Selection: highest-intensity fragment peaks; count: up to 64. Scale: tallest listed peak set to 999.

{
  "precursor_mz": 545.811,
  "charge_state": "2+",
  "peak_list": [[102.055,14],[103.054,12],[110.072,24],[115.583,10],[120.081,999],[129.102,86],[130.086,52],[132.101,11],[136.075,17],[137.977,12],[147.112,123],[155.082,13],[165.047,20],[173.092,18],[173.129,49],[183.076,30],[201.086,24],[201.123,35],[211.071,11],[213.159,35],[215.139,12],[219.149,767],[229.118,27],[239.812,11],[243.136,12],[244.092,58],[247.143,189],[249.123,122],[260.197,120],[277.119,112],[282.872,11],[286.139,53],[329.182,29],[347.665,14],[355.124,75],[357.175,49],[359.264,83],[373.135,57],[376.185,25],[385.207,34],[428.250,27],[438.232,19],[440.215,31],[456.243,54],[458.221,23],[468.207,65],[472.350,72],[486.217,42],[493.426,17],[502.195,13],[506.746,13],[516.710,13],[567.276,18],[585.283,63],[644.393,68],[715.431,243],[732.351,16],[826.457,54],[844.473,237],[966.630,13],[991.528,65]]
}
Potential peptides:
* VFEAGDIVLK (prob. 0.99)
PTMs: none
Molecular formula: C51H83N11O15
Theoretical neutral mass: 1089.6070 Da
Matched intensity: 84%
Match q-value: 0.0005
Neutral mass: 1089.607 Da
Order not fixed by the main ion series: G5-D6
Peak labels:
- imm. E, 102.06
- imm. F, 120.08
- y1-H2O, 129.10
- y1-NH3, 130.09
- y1, 147.11
- int(EA-CO), 173.09
- int(EA-H2O), 183.08
- int(EA), 201.09
- int(DI-CO), 201.12
- int(IV), 213.16
- a2, 219.15
- int(DI), 229.12
- int(AGD), 244.09
- b2, 247.14
- int(FE-CO), 249.12
- y2, 260.20
- int(FE), 277.12
- int(GDI), 286.14
- int(AGDI), 357.18
- y3, 359.26
- int(EAGD), 373.14
- b3, 376.19
- int(GDIV), 385.21
- y4, 472.35
- y6, 644.39
- y7, 715.43
- b7, 732.35
- y8-H2O, 826.46
- y8, 844.47
- y9, 991.53

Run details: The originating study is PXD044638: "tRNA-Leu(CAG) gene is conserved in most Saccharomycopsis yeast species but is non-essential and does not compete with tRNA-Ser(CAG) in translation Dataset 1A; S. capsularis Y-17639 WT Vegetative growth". The sample was sourced from Saccharomycopsis capsularis. The sample: strain: NRRL Y-17639; genotype: wild type; material: cells; medium: YPD agar; time: vegetative growth, 3 days. Protease used: trypsin. The instrument in this experiment was Q Exactive. Note that fragments of known charge are reported as if singly charged.